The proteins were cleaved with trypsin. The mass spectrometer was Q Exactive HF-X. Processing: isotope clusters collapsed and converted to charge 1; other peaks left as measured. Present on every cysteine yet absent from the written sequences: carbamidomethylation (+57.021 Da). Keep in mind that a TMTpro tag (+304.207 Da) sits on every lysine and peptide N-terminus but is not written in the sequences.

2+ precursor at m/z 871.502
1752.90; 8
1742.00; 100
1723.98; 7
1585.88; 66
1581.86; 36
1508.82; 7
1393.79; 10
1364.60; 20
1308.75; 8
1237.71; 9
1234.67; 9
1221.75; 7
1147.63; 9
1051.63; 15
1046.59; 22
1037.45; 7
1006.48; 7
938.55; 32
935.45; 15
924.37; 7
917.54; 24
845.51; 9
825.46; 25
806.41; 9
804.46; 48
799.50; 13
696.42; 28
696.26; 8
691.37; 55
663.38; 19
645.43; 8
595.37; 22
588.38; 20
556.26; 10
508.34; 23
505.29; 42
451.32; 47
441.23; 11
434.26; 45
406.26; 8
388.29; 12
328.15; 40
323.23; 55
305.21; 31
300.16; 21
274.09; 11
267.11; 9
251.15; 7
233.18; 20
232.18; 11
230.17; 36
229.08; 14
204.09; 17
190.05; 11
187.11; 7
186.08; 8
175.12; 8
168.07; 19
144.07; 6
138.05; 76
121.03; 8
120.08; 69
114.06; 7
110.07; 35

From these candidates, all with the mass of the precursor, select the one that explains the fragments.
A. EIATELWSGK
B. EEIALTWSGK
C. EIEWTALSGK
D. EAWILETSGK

The answer is D, EAWILETSGK. How many b and y ions match? 7 for A, 7 for B, 7 for C and 17 for D.

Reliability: 0.99
Peak identities: whole tag = 305.21; a1 = 406.26; b1 = 434.26; y1 = 451.32; b2 = 505.29; y2 = 508.34; y3 = 595.37; a3 = 663.38; b3 = 691.37; y4 = 696.42; b4 = 804.46; y5 = 825.46; b5 = 917.54; y6 = 938.55; b6 = 1046.59; y7 = 1051.63; b7 = 1147.63; b8 = 1234.67; y8 = 1237.71; y9 = 1308.75; precursor = 1742.00